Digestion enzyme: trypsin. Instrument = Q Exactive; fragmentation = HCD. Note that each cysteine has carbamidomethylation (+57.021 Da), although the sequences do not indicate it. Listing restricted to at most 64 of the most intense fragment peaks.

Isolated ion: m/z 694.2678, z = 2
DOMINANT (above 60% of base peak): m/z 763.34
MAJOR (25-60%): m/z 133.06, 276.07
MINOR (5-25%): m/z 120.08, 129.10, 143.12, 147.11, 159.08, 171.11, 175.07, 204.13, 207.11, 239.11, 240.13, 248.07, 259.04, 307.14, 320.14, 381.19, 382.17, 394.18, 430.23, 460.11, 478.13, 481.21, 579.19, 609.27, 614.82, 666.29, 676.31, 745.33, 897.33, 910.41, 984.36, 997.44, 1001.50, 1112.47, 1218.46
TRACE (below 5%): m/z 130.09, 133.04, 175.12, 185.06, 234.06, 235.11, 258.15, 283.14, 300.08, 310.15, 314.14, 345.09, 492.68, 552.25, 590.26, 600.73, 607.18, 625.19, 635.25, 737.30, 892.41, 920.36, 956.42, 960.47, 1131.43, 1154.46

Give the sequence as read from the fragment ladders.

Converting the precursor at m/z 694.2678 (2+) to neutral mass gives 1386.521 Da.

Series: y; read from: C-terminus; start: water plus a proton (19.018):
y1 147.11: +128.09 = K
y2 307.14: +160.03 = C(+57.02)
y3 394.18: +87.04 = S
y4 481.21: +87.03 = S
y5 552.25: +71.04 = A
y6 609.27: +57.02 = G
y7 666.29: +57.02 = G
y8 763.34: +97.05 = P
y9 910.41: +147.07 = F
y10 997.44: +87.03 = S
y11 1112.47: +115.03 = possibly D
Delta mass, final y ion to intact peptide (MH+): 275.06 = a gap that fits C(+57.02) + D (order open)

b series, read from the N-terminus, starting from a proton (1.007):
b2 276.07: +275.06 = a gap that fits C(+57.02) + D (order open)
b4 478.13: +202.06 = a gap that fits A + M, or D + S (order open)
b5 625.19: +147.06 = F

What the steps support is <275.06><115.03>SFPGGASSCK; they leave the rest open.

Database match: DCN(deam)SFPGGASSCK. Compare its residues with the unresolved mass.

- DC(cam): calculated 275.058, observed 275.06
- N(deam): calculated 115.027, observed 115.03
Calculated mass 1386.518 Da; observed 1386.521 Da.

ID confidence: high
Peaks accounted for:
| m/z | ion |
|---|---|
| 120.08 | immonium F |
| 129.10 | y1-H2O+ |
| 130.09 | y1-NH3+ |
| 133.04 | immonium C(cam) |
| 147.11 | y1+ |
| 159.08 | int(AS) |
| 175.07 | int(SS) |
| 207.11 | int(SF-CO) |
| 235.11 | int(SF) |
| 248.07 | a2+ |
| 276.07 | b2+ |
| 283.14 | int(PGGA) |
| 307.14 | y2+ |
| 382.17 | y8++ |
| 394.18 | y3+ |
| 460.11 | b4-H2O+ |
| 478.13 | b4+ |
| 481.21 | y4+ |
| 552.25 | y5+ |
| 607.18 | b5-H2O+ |
| 609.27 | y6+ |
| 625.19 | b5+ |
| 666.29 | y7+ |
| 745.33 | y8-H2O+ |
| 763.34 | y8+ |
| 910.41 | y9+ |
| 997.44 | y10+ |
| 1112.47 | y11+ |